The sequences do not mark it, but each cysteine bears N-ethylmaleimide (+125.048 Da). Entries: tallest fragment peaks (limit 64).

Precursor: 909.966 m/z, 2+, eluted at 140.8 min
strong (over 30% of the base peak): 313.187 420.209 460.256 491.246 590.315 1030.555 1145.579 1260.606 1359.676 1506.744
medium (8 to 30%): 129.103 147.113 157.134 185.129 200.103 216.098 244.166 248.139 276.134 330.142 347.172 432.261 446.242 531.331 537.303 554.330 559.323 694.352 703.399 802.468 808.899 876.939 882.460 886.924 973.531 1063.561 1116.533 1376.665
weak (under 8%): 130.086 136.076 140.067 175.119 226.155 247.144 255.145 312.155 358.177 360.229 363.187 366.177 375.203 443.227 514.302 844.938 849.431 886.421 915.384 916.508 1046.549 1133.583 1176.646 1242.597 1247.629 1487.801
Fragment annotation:
  129.10 y1-H2O
  130.09 y1-NH3
  147.11 y1
  157.13 a2
  185.13 b2
  200.10 internal AQ
  216.10 internal AGS
  247.14 internal FV
  248.14 internal QF-CO
  276.13 internal QF
  313.19 b3
  347.17 internal AQF
  363.19 y3
  375.20 internal QFV
  420.21 y4
  432.26 a4
  443.23 b4-NH3
  446.24 internal AQFV
  460.26 b4
  491.25 y5
  531.33 a5
  559.32 b5
  590.32 y6
  703.40 y7
  802.47 y8
  808.90 y16-H2O²⁺
  916.51 y9
  973.53 y10
  1030.56 y11
  1116.53 b11
  1145.58 y12
  1242.60 y13-H2O
  1260.61 y13
  1359.68 y14
  1506.74 y15
Sequence: LAQFVDDGGNVLVAGSEK
Match confidence: high
Mods: none | Formula: C79H127N21O28 | Matched intensity: 77% | Cleavages seen: 15 of 17 | Protein's organism: Drosophila melanogaster | Observed mass: 1817.917 Da | Order not fixed by the main ion series: L1-A2, S16-E17

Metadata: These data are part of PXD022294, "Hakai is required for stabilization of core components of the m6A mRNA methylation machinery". The sample was sourced from Drosophila melanogaster. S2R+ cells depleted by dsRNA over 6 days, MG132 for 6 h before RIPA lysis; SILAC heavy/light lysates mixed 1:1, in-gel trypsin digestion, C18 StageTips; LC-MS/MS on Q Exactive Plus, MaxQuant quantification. Recorded for this sample: strain: S2R+; material: cells; genotype: control knockdown (lacZ dsRNA). The proteins had been digested by trypsin. MS instrument: Q Exactive Plus | fragmentation: HCD.